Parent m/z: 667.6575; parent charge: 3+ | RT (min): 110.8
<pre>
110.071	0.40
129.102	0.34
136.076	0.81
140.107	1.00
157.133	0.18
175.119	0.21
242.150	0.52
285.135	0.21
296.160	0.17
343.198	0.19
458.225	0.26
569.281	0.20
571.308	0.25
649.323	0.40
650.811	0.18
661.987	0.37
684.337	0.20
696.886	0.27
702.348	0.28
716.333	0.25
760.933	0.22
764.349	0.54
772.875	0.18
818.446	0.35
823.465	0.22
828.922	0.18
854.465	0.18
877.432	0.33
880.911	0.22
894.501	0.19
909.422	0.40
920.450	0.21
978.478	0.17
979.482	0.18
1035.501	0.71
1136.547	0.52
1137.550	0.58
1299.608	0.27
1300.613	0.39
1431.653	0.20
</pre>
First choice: K(+56.03)GTDIMYTGTLDC(+57.02)WRK, leaning; else (+56.03)-KGTDIMYTGTLDC(+57.02)WRK, doubtful
Localization is not certain.
Protein match: ADP/ATP translocase 2 (SLC25A5, P05141)
Explained peaks (best match):
129.102: y1-H2O
136.076: imm Y
157.133: a1
242.150: b2
343.198: b3
458.225: b4
571.308: b5
649.323: y4
661.987: p-NH3^3
684.337: b6-H2O
702.348: b6
764.349: y5
877.432: y6
978.478: y7
979.482: y7 M+1
1035.501: y8
1136.547: y9
1137.550: y9 M+1
1299.608: y10
1300.613: y10 M+1

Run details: Organisms in this study: Escherichia coli and Homo sapiens. Experimental condition: strain: A549; material: cells; treatment: 4% formaldehyde fixation; dose: 1 mM labeling reagent; time: 30 min labeling; medium: Ham's F-12K with 10% FBS. The protein sample was treated with trypsin for digestion. Recorded with HCD fragmentation (instrument: Orbitrap Eclipse).